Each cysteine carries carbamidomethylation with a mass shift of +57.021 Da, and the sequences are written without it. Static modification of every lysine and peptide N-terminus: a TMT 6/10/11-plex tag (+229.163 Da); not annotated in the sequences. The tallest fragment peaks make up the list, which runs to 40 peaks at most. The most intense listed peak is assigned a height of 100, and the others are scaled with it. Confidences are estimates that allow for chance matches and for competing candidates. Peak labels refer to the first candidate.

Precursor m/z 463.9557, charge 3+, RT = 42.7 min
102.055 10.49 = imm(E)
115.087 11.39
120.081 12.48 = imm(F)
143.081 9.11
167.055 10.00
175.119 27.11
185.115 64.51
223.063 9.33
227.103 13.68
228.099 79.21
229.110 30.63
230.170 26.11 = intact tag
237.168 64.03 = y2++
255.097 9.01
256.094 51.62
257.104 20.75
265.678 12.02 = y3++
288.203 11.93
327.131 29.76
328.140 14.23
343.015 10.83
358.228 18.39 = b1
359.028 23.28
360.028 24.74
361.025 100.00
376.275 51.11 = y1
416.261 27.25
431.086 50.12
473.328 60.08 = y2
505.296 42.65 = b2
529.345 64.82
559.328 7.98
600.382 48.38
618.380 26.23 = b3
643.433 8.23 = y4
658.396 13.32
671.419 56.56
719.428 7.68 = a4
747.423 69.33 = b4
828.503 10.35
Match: QFLELGPK 99%
Formula: C60[13C]8H110N12[15N]2O16
Calculated monoisotopic mass: 1388.8433 Da
Precursor mass error: +1.4 ppm
Neutral mass: 1388.845 Da
Order taken from the database: none

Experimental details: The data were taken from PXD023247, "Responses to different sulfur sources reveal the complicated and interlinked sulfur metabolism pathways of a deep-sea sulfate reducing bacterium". Species of origin: Oceanidesulfovibrio marinus. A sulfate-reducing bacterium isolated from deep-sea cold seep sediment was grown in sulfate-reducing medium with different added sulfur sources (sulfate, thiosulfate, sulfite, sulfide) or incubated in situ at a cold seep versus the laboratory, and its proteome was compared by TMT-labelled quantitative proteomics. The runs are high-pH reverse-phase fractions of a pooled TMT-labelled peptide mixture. Experimental condition: run type: fraction series; strain: CS1; material: cells. The protein sample was treated with trypsin for digestion. Setup: Q Exactive Plus, HCD.